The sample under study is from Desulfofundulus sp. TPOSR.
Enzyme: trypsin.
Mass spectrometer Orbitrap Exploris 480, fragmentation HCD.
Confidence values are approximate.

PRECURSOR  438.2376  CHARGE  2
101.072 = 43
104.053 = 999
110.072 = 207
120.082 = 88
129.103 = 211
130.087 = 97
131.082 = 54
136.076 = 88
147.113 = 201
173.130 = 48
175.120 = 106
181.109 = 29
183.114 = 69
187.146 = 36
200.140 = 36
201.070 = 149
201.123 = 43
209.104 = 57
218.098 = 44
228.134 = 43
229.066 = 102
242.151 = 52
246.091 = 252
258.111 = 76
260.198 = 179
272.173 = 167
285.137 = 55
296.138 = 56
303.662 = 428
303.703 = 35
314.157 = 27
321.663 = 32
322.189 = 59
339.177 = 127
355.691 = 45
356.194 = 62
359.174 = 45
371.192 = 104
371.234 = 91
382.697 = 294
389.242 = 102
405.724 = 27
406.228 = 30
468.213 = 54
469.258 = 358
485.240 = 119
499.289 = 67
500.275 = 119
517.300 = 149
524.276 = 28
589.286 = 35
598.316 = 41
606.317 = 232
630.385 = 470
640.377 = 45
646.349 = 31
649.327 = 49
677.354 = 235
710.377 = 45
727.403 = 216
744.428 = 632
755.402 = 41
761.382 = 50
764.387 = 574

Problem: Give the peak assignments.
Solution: 101.072 is immonium Q, 104.053 is immonium M, 129.103 is y1-H2O, 130.087 is y1-NH3, 147.113 is y1, 200.140 is internal NL-CO, 218.098 is a2, 228.134 is internal NL, 229.066 is b2-NH3, 242.151 is internal LQ, 246.091 is b2, 258.111 is internal QE, 260.198 is y2, 356.194 is internal NLQ, 359.174 is b3, 371.192 is internal LQE, 371.234 is y3-H2O, 389.242 is y3, 485.240 is internal NLQE, 499.289 is y4-H2O, 500.275 is y4-NH3, 517.300 is y4, 630.385 is y5, 727.403 is y6-NH3, 744.428 is y6

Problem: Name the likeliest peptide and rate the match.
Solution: {"MNLQEIK": "99%"}

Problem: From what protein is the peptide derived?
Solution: Acetyl-CoA carboxylase biotin carboxyl carrier protein (accB, A0A6N7IPW7, Desulfofundulus thermobenzoicus), residues 472 to 478; it is shared, with other genes numbering 1.